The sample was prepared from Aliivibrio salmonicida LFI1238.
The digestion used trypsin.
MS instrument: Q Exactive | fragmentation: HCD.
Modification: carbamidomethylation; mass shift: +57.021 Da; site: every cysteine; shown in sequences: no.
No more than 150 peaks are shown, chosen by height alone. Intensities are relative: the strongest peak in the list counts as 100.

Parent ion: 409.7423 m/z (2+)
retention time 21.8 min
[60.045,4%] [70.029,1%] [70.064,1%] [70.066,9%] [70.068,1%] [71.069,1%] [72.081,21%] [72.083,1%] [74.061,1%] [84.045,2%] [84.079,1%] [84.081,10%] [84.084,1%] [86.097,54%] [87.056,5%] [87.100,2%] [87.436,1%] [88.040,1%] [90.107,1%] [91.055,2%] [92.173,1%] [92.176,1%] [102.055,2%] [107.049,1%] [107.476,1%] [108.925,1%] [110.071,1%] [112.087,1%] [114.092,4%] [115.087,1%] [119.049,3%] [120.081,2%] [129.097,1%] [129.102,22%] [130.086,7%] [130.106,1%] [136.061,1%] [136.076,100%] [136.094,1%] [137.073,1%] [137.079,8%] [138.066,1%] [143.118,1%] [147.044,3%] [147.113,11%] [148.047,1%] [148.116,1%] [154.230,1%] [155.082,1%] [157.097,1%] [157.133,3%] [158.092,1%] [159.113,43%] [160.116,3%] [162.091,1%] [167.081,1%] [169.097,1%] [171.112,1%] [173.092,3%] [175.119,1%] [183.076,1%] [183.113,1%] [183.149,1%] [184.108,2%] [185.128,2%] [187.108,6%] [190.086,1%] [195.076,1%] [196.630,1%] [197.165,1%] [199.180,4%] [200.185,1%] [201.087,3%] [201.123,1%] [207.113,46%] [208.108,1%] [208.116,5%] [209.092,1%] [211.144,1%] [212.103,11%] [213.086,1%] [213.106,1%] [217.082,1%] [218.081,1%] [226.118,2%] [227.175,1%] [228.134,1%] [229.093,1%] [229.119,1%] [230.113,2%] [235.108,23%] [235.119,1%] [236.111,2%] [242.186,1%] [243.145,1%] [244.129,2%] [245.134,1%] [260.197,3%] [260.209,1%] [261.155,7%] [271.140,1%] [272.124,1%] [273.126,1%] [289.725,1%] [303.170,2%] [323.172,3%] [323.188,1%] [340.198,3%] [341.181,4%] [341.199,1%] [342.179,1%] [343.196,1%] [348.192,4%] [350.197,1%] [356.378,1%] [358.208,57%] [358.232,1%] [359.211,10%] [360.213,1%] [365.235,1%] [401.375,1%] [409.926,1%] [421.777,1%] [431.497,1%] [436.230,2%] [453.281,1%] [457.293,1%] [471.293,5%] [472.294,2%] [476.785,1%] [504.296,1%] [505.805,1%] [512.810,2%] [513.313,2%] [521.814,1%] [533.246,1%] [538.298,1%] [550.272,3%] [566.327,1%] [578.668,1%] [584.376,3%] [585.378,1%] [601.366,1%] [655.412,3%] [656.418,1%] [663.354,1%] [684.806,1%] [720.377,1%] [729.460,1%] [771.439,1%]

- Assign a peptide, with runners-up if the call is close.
  #1 YALIPNK [99%]

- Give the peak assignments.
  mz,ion
70.066,imm P
71.069,imm P isotope
84.081,imm K-NH3
86.097,imm L/I
87.056,imm N
87.100,imm L/I isotope
129.102,y1-H2O
130.086,y1-NH3
130.106,y1-H2O isotope
136.076,imm Y
137.079,imm Y isotope
147.113,y1
148.116,y1 isotope
157.133,AL-CO internal
183.149,IP-CO internal
184.108,PN-CO internal
185.128,AL internal
199.180,LI-CO internal
200.185,LI-CO internal isotope
207.113,a2
208.116,a2 isotope
211.144,IP internal
212.103,PN internal
213.106,PN internal isotope
227.175,LI internal
235.108,b2
236.111,b2 isotope
243.145,y2-H2O
244.129,y2-NH3
245.134,y2-NH3 isotope
261.155,y2
340.198,y3-H2O
341.181,y3-NH3
341.199,y3-H2O isotope
348.192,b3
358.208,y3
359.211,y3 isotope
360.213,y3 2nd isotope
453.281,y4-H2O
471.293,y4
472.294,y4 isotope
584.376,y5
585.378,y5 isotope
655.412,y6
656.418,y6 isotope